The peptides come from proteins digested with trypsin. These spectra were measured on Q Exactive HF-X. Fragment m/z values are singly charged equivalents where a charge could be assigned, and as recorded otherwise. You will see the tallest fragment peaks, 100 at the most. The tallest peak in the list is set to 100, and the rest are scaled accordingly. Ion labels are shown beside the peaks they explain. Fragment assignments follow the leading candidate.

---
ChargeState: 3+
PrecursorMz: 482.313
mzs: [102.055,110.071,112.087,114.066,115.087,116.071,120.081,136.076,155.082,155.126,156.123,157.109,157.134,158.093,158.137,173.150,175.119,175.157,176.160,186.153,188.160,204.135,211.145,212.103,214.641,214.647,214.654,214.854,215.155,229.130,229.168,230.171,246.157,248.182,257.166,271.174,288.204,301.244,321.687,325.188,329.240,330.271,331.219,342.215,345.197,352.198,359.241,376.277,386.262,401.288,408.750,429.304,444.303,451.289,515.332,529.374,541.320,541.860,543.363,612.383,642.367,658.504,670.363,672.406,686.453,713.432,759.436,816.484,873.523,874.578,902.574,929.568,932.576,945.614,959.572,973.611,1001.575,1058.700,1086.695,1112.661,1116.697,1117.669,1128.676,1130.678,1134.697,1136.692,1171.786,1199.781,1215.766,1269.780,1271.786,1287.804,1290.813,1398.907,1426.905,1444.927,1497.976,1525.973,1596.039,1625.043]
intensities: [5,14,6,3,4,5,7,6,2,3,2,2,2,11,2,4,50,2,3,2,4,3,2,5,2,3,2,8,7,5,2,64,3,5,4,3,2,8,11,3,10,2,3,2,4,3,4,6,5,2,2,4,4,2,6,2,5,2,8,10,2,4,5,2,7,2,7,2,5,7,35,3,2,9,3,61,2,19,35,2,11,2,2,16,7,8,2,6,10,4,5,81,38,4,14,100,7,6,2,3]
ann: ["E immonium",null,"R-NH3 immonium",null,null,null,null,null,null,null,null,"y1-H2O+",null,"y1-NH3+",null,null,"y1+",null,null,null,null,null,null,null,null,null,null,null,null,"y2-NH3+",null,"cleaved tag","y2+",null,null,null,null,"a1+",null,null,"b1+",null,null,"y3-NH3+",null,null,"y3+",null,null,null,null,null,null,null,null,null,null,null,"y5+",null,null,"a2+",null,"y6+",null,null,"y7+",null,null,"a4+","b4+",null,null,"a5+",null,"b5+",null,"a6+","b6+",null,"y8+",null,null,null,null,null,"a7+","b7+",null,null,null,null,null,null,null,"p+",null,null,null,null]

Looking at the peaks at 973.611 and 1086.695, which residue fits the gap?
For a gap of 113.084, the match is leucine or isoleucine (L/I), with residue mass 113.084.

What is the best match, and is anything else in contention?
(+229.16)-VK(+229.16)SEAIIAR
Reliability: firm
Also possible: none

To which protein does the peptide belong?
C-Jun-amino-terminal kinase-interacting protein 3 (MAPK8IP3, Q9UPT6), residues 486 to 494.

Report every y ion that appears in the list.
y1, y2, y3, y5, y6, y7 and y8.

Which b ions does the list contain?
b1, b4, b5, b6 and b7.